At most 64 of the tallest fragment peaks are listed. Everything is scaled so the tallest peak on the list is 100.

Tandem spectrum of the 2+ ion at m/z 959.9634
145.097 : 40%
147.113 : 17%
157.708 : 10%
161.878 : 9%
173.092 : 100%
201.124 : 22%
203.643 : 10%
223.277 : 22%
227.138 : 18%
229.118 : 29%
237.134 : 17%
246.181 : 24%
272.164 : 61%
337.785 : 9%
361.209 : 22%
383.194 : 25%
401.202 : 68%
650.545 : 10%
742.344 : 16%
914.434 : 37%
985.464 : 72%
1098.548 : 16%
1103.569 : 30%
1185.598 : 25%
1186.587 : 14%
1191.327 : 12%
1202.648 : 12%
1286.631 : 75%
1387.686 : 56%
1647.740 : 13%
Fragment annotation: y1 147.113 | y2 246.181 | y3 361.209 | y6 742.344 | y8 914.434 | y9 985.464 | y10 1098.548 | y11 1185.598 | y12 1286.631 | y13 1387.686 | y15 1647.740 | b2 173.092 | b3 272.164 | b4 401.202 | b4-H2O 383.194 | a2 145.097 | int SL 201.124 | int VE 229.118
Plausible peptides:
* TAVEMTTSLATASMYDVK: firm
Modifications: none; Chemical formula: C81H135N19O30S2; Precursor error: +3.1 ppm; Bonds covered: 13 of 17; Species: Nitrososphaera viennensis; Observed mass: 1917.912 Da; Stretches of unproven order: T1-A2, T11-A12, S13-Y15

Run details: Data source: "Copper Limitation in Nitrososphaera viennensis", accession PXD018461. The biological material was derived from Nitrososphaera viennensis EN76. The sample: strain: EN76; material: cells; treatment: copper limitation (TETA chelator); time: 13 days; extract: TRIzol protein extract. Proteolysis was carried out with trypsin. The spectra were recorded on Q Exactive Plus. The peak lists were processed by MaxQuant, which moves fragments of known charge to their 1+ m/z.